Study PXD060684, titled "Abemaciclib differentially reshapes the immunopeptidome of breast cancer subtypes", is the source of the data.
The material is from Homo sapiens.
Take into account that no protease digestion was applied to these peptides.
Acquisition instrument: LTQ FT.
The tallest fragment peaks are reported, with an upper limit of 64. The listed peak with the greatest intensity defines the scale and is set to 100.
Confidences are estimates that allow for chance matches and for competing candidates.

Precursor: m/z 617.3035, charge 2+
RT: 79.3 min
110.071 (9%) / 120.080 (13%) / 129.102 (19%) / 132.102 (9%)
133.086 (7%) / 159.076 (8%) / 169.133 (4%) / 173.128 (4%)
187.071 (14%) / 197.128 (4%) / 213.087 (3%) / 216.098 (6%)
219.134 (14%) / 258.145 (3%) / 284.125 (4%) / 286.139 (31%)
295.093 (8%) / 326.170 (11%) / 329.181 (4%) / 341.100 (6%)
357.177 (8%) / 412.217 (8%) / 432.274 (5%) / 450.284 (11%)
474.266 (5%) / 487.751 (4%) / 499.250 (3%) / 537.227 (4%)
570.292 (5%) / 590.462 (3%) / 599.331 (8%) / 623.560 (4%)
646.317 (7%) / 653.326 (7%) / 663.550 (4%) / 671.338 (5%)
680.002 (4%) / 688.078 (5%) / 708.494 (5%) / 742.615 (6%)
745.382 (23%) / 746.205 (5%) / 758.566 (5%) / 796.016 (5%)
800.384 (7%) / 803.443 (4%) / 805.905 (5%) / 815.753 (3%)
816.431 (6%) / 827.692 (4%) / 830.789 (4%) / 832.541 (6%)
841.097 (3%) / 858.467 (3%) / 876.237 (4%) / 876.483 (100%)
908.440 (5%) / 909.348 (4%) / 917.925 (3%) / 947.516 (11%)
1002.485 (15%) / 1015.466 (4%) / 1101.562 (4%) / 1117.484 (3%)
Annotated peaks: 132.102 [y1]; 219.134 [y2]; 908.440 [y8]; 197.128 [b2]; 326.170 [b3]; 570.292 [b5]; 671.338 [b6]; 800.384 [b7]; 1015.466 [b9]; 329.181 [y3-H2O]; 653.326 [b6-H2O]; 169.133 [a2]; 120.080 [imm. F]
Top hit: PVEPFTESQSL (99%)
Theoretical neutral mass: 1232.5925 Da
Precursor error: -0.0 ppm
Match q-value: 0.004
Protein match: Beta-casein (CSN2, P02666)
Observed mass: 1232.592 Da
Likely co-fragmented peptide: GEVAPDAKSFVL, charge 2, m/z 616.83; its peaks: 187.071 [b2]; 286.139 [b3]; 357.177 [b4]; 876.483 [y8]; 947.516 [y9]; 1002.485 [b10]; 1101.562 [b11]